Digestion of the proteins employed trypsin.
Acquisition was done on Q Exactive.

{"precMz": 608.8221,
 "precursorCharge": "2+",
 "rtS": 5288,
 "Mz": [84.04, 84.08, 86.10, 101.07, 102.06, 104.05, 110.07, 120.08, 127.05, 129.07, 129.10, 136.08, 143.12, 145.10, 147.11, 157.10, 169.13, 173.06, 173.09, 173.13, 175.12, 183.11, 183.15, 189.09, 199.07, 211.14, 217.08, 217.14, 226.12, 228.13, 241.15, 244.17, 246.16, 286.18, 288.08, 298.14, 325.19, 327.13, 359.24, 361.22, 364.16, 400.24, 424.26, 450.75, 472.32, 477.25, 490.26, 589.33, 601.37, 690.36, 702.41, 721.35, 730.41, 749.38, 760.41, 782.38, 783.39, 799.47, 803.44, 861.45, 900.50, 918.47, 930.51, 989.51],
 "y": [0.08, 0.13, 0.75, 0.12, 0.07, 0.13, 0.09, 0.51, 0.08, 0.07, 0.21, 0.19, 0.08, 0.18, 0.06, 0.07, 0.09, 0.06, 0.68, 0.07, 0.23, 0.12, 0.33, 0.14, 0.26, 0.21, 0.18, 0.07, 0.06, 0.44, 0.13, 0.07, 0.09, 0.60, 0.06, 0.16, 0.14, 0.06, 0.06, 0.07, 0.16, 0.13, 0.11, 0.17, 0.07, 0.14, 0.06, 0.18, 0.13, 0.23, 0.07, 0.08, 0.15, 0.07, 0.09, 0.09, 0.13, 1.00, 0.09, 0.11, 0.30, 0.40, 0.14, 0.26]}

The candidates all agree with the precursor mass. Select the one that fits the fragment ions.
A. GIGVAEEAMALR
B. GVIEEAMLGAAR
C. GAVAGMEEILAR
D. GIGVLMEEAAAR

Answer: C (GAVAGMEEILAR).

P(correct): 0.99
Fragment ions: {"immonium E-H2O": 84.04, "immonium L/I": 86.10, "a2": 101.07, "immonium E": 102.06, "immonium M": 104.05, "b2": 129.07, "y1": 175.12, "b3": 228.13, "y2": 246.16, "y3": 359.24, "y4": 472.32, "y5": 601.37, "y6": 730.41, "y7": 861.45, "y8": 918.47, "y9": 989.51}
Probably mixed in: TALMPIVESVR (2+), giving b2 173.09, b3 286.18, y3 361.22, y4 490.26, y5 589.33, y6 702.41, y7 799.47, y8 930.51